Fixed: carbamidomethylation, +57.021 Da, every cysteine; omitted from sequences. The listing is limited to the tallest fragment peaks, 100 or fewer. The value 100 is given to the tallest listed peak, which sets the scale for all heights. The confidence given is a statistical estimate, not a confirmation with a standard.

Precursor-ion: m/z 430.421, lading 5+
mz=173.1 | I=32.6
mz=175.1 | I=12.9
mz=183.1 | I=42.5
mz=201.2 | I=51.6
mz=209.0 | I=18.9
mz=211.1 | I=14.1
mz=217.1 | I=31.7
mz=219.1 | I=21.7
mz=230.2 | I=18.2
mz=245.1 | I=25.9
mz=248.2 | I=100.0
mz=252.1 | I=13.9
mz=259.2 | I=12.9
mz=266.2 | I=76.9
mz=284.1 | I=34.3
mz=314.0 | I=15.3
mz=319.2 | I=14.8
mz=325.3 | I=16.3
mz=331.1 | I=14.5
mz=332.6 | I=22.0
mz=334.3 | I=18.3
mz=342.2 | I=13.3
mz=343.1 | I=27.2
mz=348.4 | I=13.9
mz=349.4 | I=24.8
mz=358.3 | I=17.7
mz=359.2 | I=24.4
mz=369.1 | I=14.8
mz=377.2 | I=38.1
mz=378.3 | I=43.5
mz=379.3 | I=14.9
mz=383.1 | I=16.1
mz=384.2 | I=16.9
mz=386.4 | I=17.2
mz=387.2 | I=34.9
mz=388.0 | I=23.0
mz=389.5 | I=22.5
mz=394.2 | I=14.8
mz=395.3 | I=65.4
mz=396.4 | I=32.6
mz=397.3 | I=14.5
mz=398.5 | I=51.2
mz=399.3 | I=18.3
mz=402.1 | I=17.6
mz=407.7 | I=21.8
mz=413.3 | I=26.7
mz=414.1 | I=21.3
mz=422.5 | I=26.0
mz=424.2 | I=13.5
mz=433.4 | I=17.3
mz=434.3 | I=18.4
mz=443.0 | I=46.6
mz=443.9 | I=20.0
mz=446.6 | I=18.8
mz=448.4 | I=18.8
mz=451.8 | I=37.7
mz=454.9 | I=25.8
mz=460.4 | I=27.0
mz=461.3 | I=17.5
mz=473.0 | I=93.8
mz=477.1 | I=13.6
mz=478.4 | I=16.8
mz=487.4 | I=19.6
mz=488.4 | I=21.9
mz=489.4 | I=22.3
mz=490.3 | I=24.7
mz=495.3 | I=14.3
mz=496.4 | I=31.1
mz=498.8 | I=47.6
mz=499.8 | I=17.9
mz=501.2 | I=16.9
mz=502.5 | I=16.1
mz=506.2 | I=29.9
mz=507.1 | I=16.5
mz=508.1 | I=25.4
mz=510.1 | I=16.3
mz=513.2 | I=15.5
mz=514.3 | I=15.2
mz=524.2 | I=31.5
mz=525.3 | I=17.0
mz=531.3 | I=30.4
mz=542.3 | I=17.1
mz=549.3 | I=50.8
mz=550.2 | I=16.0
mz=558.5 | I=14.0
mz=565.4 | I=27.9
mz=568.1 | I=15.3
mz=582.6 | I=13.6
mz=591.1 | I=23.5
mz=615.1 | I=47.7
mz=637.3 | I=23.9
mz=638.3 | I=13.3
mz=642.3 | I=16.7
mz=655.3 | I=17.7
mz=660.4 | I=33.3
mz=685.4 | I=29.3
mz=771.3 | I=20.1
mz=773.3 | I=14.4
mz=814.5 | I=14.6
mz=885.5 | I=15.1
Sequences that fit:
1. K(+8)EEEK(+8)MEVDEAEK(+8)K(+8)EEK(+8) | 98%
Modifications: a heavy SILAC label on K1, a heavy SILAC label on K5, a heavy SILAC label on K13, a heavy SILAC label on K14 and a heavy SILAC label on K17 | Elemental formula: C57[13C]30H146N12[15N]10O36S | Calculated mass: 2147.0701 Da | Bond coverage: 12 of 16 | Organism: Homo sapiens | Measured neutral mass: 2147.069 Da
Annotated peaks: 248.2 b2-H2O, 266.2 b2, 284.1 y2, 377.2 b3-H2O or y9+++, 395.3 b3, 413.3 y3, 506.2 b4-H2O, 524.2 b4, 549.3 y4, 550.2 y4 isotope, 565.4 y9++, 615.1 y10++, 642.3 b5-H2O, 660.4 b5, 685.4 y5, 814.5 y6, 885.5 y7

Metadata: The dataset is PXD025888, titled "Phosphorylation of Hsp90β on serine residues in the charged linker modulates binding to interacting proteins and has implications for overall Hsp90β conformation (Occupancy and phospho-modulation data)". Sample origin: Homo sapiens. Spectrometer: Orbitrap Fusion. MS2 resolution: low (0.5 m/z tolerance).